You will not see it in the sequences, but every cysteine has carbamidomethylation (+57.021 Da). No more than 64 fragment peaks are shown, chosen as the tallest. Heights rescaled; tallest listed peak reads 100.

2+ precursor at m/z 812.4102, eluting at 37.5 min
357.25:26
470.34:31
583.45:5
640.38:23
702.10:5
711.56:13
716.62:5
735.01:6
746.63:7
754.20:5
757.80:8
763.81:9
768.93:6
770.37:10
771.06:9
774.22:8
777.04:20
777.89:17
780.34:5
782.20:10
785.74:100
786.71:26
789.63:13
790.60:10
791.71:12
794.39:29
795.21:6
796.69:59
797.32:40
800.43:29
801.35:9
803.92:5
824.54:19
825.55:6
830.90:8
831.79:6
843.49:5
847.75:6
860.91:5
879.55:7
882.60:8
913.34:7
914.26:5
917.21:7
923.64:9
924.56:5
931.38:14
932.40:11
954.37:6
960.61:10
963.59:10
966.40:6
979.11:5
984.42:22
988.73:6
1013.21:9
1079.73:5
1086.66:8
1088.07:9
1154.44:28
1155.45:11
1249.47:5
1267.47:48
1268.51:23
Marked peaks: 357.25 is y3; 470.34 is y4; 583.45 is y5; 640.38 is y6; 711.56 is y7; 824.54 is y8; 923.64 is y9; 1086.66 is y10; 913.34 is b7; 984.42 is b8; 1154.44 is b10; 1267.47 is b11; 782.20 is b6-H2O; 966.40 is b8-H2O; 1249.47 is b11-H2O; 825.55 is y8 13C; 924.56 is y9 13C; 1155.45 is b10 13C; 1268.51 is b11 13C
Suggested sequence: DM[Oxidation]DCYVLAGIIPLK [confident, 99%]
Mods: oxidation on M2 | Chemical formula: C72H118N16O22S2 | Theoretical neutral mass: 1622.8048 Da | Mass error: +0.6 ppm | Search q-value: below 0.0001 | Order not shown by the fragments: D1-C4, P12-K14

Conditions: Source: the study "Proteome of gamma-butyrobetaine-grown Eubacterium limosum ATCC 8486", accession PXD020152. The sample under study is from Eubacterium limosum. Sample details: strain: ATCC 8486; genome: CP019962.1; material: cells; treatment: gamma-butyrobetaine as growth substrate; dose: 50 mM; medium: defined anaerobic low salt medium. For digestion, trypsin was used. MS used: Orbitrap Fusion. Fragment tolerance: 0.5 m/z.